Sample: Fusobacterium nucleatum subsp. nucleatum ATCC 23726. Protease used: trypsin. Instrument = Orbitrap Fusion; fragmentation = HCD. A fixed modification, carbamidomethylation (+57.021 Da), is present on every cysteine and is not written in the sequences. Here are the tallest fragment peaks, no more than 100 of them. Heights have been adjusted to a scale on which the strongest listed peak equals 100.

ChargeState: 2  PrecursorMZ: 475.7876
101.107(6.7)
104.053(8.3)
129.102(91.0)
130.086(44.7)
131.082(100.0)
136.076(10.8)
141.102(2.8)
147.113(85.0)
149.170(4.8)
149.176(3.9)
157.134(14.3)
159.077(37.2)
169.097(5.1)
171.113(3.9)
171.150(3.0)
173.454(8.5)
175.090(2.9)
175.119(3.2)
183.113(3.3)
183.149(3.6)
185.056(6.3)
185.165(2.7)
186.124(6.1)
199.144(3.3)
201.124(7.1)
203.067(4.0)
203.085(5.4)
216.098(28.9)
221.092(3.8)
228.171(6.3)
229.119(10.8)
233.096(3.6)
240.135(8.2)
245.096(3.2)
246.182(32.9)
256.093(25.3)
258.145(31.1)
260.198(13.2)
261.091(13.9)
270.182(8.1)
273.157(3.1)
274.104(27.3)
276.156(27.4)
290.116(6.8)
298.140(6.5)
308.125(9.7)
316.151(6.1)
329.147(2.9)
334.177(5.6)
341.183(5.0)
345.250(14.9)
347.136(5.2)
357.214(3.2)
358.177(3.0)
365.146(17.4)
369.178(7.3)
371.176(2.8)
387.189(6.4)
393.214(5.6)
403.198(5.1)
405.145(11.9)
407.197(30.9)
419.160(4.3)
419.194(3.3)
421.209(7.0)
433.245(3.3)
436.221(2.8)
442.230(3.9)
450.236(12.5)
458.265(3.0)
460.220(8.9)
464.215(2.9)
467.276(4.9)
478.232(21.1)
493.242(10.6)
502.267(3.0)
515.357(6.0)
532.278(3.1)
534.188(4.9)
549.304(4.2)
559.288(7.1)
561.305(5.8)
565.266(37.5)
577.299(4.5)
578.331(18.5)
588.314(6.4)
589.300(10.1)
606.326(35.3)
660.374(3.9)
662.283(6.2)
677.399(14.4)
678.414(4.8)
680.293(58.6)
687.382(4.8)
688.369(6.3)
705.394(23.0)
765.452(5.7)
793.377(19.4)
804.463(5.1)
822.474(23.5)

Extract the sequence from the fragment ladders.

Neutral mass 949.561 Da (precursor m/z 475.7876, 2+).

y series, C-terminal end first, starting from the mass of water plus a proton (19.018):
y1 147.113: +128.095 = K
y2 246.182: +99.069 = V
y3 345.250: +99.068 = V
y5 515.357: +170.107 = a gap that may be A + V, or G + L/I (this step gives no order)
y6 678.414: +163.057 = Y
y7 765.452: +87.038 = S
y8 822.474: +57.022 = G
Delta (MH+ - last y): 128.09 = K

Series: b; read from: N-terminus; start: a proton (1.007):
b2 186.124: +185.117 = a gap that may be G + K (this step gives no order)
b3 273.157: +87.033 = S
b4 436.221: +163.064 = Y
b5 493.242: +57.021 = G
b6 606.326: +113.084 = L/I
b7 705.394: +99.068 = V
b8 804.463: +99.069 = V
From the final b ion to the whole peptide (MH+ minus water): 128.09 = K

It matches KGSYGIVVK, which is 949.560 Da by calculation. The steps do not tell L from I, so the letters chosen there are not shown by the ladders.

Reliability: 0.99
Ions assigned: a1 at 101.107, y1-H2O at 129.102, y1-NH3 at 130.086, Imm-Y at 136.076, y1 at 147.113, b2-NH3 at 169.097, b2 at 186.124, y2-H2O at 228.171, y2 at 246.182, GIV internal at 270.182, b3 at 273.157, GSY-H2O internal at 290.116, GSY internal at 308.125, YGI internal at 334.177, y3 at 345.250, GSYG internal at 365.146, b4-NH3 at 419.194, SYGI internal at 421.209, YGIV internal at 433.245, b4 at 436.221, parent-NH3 2+ at 467.276, b5 at 493.242, y5 at 515.357, a6 at 578.331, b6-H2O at 588.314, b6-NH3 at 589.300, b6 at 606.326, a7 at 677.399, y6 at 678.414, b7-H2O at 687.382, b7-NH3 at 688.369, b7 at 705.394, y7 at 765.452, b8 at 804.463, y8 at 822.474
Likely also present: SAIDSAMEK [z=2] - b2 at 159.077, y2 at 276.156, b4 at 387.189, y3 at 407.197, y4 at 478.232, y5 at 565.266, y6 at 680.293, y7 at 793.377